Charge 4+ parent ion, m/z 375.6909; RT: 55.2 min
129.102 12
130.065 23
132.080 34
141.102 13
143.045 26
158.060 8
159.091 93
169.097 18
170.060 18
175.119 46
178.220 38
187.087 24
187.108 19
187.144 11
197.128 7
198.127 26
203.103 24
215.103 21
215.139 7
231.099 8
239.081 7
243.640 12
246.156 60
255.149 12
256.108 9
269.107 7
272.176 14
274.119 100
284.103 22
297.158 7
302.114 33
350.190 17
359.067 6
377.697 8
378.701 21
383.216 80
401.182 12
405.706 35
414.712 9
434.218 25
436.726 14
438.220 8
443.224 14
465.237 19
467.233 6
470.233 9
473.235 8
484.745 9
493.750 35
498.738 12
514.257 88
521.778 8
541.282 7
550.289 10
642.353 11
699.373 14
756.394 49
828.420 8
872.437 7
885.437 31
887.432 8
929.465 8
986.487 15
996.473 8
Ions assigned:
175.119  y1
246.156  y2
383.216  y3
756.394  y5
378.701  y5^2
885.437  y6
443.224  y6^2
550.289  y8^2
215.103  b2
401.182  b3
986.487  b7
493.750  b7^2
434.218  y6-H2O^2
541.282  y8-H2O^2
484.745  b7-H2O^2
187.108  a2
187.144  internal LT-CO
197.128  internal LT-H2O
203.103  internal TE-CO
215.139  internal LT
231.099  internal TE
269.107  internal MH
274.119  internal DW-CO
302.114  internal DW
473.235  internal TEK(+114.04)
159.091  imm. W
Peptide: VDWLTEK(+114.04)MHAR
Assignment confidence: almost certain
Modified residues: a diglycine remnant of ubiquitin on K7; Molecular formula: C65H102N20O19S; Error: -0.4 ppm; Matched intensity: 55%; Backbone bonds with an ion: 8 of 10; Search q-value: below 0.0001; Measured neutral mass: 1498.734 Da; Order not fixed by the main ion series: V1-D2, L4-T5

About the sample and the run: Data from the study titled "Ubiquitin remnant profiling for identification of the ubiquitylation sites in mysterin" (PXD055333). Sample species: Homo sapiens. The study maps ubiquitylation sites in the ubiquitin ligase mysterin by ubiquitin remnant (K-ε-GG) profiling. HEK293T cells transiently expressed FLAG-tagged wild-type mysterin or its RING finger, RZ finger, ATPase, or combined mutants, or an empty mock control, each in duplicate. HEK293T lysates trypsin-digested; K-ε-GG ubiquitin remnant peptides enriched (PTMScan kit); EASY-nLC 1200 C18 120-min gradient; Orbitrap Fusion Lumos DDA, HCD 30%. Conditions of this sample: strain: HEK293T; material: cells; genotype: mysterin wild type overexpression; extract: K-ε-GG ubiquitin remnant peptide enrichment. The proteins had been digested by trypsin. Instrument = Orbitrap Fusion Lumos; fragmentation = HCD.